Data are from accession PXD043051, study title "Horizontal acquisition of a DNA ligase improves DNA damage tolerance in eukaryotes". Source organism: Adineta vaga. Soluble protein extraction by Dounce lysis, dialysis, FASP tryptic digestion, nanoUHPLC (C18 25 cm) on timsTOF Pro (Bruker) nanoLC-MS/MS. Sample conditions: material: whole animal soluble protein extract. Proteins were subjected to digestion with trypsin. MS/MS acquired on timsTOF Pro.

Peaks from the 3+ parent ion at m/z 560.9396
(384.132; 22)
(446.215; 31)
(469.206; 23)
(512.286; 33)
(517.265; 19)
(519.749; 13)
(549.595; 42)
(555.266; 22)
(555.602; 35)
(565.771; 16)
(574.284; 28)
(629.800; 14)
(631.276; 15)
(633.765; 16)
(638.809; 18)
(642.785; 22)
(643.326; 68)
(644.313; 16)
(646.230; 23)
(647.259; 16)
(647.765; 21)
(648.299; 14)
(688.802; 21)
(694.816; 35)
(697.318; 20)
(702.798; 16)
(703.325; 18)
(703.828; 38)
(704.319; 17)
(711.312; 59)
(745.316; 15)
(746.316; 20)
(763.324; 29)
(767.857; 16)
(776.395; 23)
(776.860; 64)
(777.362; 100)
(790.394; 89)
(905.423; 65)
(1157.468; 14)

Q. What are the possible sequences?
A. {"KFDENKEFMDHIK": "secure"}

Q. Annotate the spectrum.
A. 512.286 -> y4; 643.326 -> y5; 790.394 -> y6; 703.325 -> y11(2+); 776.860 -> y12(2+); 446.215 -> b7(2+); 519.749 -> b8(2+); 642.785 -> b10(2+); 711.312 -> b11(2+); 767.857 -> b12(2+); 694.816 -> y11-NH3(2+); 702.798 -> b11-NH3(2+); 555.266 -> precursor-NH3(3+); 384.132 -> int. MDH; 555.602 -> precursor-NH3(3+) 13C; 777.362 -> y12(2+) 13C

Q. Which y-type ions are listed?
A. y4, y5, y6, y11 and y12.

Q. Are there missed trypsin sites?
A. After K1 and K6; 2 in total.

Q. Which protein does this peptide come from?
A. Uncharacterized protein (EDS130_LOCUS2371, A0A813PBA3, Adineta ricciae), residues 254 to 266.

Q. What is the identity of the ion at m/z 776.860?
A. It is y12(2+) at m/z 776.860: the last 12 residues (FDENKEFMDHIK), charge 2+.